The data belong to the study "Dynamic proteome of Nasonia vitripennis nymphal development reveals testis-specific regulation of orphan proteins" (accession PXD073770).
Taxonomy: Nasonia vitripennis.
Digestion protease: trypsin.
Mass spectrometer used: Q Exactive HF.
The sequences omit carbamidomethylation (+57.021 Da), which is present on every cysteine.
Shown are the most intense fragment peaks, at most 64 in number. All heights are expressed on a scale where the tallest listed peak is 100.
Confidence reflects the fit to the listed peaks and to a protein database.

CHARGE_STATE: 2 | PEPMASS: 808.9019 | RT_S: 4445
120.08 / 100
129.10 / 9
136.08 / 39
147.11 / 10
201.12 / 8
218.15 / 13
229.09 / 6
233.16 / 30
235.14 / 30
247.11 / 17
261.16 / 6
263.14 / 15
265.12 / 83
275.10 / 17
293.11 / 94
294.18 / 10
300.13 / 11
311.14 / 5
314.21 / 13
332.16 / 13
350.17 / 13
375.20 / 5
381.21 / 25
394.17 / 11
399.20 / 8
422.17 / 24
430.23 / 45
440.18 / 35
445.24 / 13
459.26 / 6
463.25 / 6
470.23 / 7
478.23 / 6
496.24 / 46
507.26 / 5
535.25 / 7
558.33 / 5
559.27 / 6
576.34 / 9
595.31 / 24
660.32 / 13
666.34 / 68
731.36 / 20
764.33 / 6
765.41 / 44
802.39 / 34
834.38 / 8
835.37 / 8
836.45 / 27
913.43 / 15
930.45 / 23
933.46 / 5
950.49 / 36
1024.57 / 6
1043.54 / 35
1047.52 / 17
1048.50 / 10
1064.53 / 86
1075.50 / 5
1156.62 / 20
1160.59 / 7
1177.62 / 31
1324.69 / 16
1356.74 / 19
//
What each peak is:
| m/z | ion |
|---|---|
| 147.11 | y1 +K |
| 294.18 | y2 +F |
| 381.21 | y3 +S |
| 496.24 | y4 +D |
| 595.31 | y5 +V |
| 666.34 | y6 +A |
| 765.41 | y7 +V |
| 836.45 | y8 +A |
| 950.49 | y9 +N |
| 1064.53 | y10 +N |
| 1177.62 | y11 +I |
| 1324.69 | y12 +F |
| 293.11 | b2 +EY |
| 440.18 | b3 +F |
| 129.10 | y1-H2O |
| 478.23 | y4-H2O |
| 1047.52 | y10-NH3 |
| 1160.59 | y11-NH3 |
| 275.10 | b2-H2O |
| 422.17 | b3-H2O |
| 535.25 | b4-H2O |
| 764.33 | b6-NH3 |
| 834.38 | b7-H2O |
| 835.37 | b7-NH3 |
| 265.12 | a2 |
| 229.09 | int(NN) |
| 233.16 | int(FI-CO) |
| 261.16 | int(FI) |
| 300.13 | int(NNA) |
| 311.14 | int(YF) |
| 375.20 | int(FIN) |
| 399.20 | int(NNAV) |
| 120.08 | F immonium |
| 136.08 | Y immonium |
Top candidate: EYFINNAVAVDSFK
Assignment confidence: very strong, 99%
Modified residues: none
Calculated monoisotopic mass: 1615.7882 Da
Error: +0.6 ppm
Backbone bonds with an ion: 12 of 13
Precursor neutral mass: 1615.789 Da